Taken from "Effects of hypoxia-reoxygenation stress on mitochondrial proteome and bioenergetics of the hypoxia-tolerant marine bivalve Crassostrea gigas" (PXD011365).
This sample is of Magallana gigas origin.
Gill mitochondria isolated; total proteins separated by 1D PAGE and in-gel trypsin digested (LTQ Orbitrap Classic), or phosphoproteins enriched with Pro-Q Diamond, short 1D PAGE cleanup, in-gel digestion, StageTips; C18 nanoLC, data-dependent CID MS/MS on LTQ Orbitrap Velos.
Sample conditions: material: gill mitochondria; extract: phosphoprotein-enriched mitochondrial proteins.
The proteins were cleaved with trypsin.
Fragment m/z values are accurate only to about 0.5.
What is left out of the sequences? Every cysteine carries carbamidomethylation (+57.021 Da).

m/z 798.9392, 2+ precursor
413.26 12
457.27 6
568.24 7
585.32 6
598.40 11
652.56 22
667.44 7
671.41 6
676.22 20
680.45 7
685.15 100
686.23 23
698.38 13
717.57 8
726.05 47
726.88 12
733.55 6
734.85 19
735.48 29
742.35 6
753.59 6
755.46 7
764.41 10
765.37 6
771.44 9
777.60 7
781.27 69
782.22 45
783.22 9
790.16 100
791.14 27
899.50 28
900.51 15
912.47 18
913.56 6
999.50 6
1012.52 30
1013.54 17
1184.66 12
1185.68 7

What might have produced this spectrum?
IDNNKLTISGKHEK (confidence 0.99)

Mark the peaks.
413.26 [y3] | 457.27 [b4] | 568.24 [b5-NH3] | 585.32 [b5] | 598.40 [y5] | 667.44 [y6-H2O] | 680.45 [b6-H2O] | 685.15 [y12²⁺] | 698.38 [b6] | 726.05 [b13²⁺] | 733.55 [y13-H2O²⁺] | 742.35 [y13²⁺] | 771.44 [a7] | 790.16 [p-H2O²⁺] | 899.50 [y8] | 900.51 [y8 M+1] | 912.47 [b8] | 913.56 [b8 M+1] | 999.50 [b9] | 1012.52 [y9] | 1013.54 [y9 M+1] | 1184.66 [b11] | 1185.68 [b11 M+1]

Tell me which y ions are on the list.
y3, y5, y8, y9, y12 and y13.

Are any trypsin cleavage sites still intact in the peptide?
Count: 2. Location: after K5 and K11.

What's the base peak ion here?
The peak at m/z 685.15 is the ion y12²⁺, which here means the last 12 residues (NNKLTISGKHEK), charge 2+.